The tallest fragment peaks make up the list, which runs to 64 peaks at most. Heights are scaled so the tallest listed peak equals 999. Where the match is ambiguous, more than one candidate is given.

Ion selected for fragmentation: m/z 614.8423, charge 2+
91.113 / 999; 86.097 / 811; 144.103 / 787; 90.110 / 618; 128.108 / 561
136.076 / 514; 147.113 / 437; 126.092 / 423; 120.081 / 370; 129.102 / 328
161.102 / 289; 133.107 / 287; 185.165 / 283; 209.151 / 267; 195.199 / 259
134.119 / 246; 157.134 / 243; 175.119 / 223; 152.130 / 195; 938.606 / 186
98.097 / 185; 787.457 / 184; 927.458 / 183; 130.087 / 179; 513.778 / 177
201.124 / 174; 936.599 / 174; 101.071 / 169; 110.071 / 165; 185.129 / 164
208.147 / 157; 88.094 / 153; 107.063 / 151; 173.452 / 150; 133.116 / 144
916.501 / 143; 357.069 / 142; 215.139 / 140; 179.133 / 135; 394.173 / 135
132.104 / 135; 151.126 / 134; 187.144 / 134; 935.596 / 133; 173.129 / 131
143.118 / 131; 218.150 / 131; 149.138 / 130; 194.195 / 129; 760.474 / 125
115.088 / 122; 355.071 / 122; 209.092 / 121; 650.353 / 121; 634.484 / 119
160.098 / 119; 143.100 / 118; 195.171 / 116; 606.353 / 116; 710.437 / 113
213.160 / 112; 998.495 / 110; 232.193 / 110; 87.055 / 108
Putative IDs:
* LAQEAELDLVK (90%)
Modified residues: none
Elemental formula: C54H93N13O19
Precursor error: -0.8 ppm
Share of listed intensity explained: 20%
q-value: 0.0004
Observed mass: 1227.670 Da
Matched peaks: imm(L/I) (86.097) | imm(Q) (101.071) | y1-H2O (129.102) | y1-NH3 (130.087) | y1 (147.113) | a2 (157.134) | b2 (185.129) | y9-H2O++ (513.778) | y7 (787.457) | y8 (916.501)

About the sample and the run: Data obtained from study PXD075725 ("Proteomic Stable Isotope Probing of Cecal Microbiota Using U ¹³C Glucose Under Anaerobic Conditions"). Conditions of this sample: organism: mouse cecal microbiota; treatment: 100% U-13C glucose labelling; medium: deoxygenated M9 medium with 0.3 g/L sodium thioglycolate; setting: anaerobic incubation. The digestion used trypsin. Fragment spectra were generated by HCD and measured on Orbitrap Fusion Lumos.